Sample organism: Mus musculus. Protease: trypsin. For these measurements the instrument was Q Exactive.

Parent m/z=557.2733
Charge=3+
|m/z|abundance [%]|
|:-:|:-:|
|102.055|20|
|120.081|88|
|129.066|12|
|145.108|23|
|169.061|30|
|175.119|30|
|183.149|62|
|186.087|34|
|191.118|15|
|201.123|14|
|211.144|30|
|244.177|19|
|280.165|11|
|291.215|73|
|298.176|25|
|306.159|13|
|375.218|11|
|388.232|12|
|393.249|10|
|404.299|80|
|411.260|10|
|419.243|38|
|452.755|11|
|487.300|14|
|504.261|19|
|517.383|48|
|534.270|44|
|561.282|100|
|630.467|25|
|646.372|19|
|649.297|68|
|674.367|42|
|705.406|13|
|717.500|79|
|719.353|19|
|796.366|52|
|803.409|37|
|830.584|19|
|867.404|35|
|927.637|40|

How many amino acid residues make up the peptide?
13 residues.

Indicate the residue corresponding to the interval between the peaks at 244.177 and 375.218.
Spacing 131.041 -> methionine (M), residue mass 131.040.

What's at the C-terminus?
Arginine [R].

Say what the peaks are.
175.119	y1
306.159	y2
419.243	y3
534.270	y4
649.297	y5
796.366	y6
867.404	y7
244.177	b1
375.218	b2
504.261	b3
561.282	b4
674.367	b5
803.409	b6
646.372	a5
102.055	Imm-E
120.081	Imm-F
145.108	cleaved tag

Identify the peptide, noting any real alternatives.
[iTRAQ4plex]-VMEGLEAFDDLMR (0.99)